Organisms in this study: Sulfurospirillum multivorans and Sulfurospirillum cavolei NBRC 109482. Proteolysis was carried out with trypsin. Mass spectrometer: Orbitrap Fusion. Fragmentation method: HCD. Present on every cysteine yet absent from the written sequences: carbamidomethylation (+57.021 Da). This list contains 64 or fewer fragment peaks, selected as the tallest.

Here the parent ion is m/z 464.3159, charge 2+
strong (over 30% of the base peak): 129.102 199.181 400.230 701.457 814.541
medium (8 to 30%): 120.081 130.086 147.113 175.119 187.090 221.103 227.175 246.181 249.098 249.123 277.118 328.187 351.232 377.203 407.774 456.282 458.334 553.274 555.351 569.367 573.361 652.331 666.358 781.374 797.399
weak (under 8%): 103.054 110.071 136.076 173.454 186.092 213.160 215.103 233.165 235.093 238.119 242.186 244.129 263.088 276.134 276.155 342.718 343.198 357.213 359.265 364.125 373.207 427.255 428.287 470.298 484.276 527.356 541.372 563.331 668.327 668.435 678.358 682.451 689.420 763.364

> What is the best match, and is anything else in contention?
1. ILKDVIVK (99%)

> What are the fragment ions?
147.113 y1; 246.181 y2; 359.265 y3; 458.334 y4; 573.361 y5; 701.457 y6; 351.232 y6 2+; 814.541 y7; 407.774 y7 2+; 227.175 b2; 470.298 b4; 569.367 b5; 682.451 b6; 129.102 y1-H2O; 130.086 y1-NH3; 555.351 y5-H2O; 342.718 y6-NH3 2+; 199.181 a2; 541.372 a5; 213.160 internal VI; 215.103 internal DV; 242.186 internal LK; 244.129 internal KD; 328.187 internal DVI; 343.198 internal KDV; 357.213 internal LKD; 427.255 internal DVIV; 456.282 internal LKDV

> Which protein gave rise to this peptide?
Isoleucine--tRNA ligase (ileS, A0A2D3WA92, Sulfurospirillum cavolei), residues 75 to 82 (shared; other genes: 1).

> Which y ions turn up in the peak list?
y1, y2, y3, y4, y5, y6 and y7.

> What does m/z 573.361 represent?
That peak, m/z 573.361, is y5: the last 5 residues (DVIVK), charge 1+.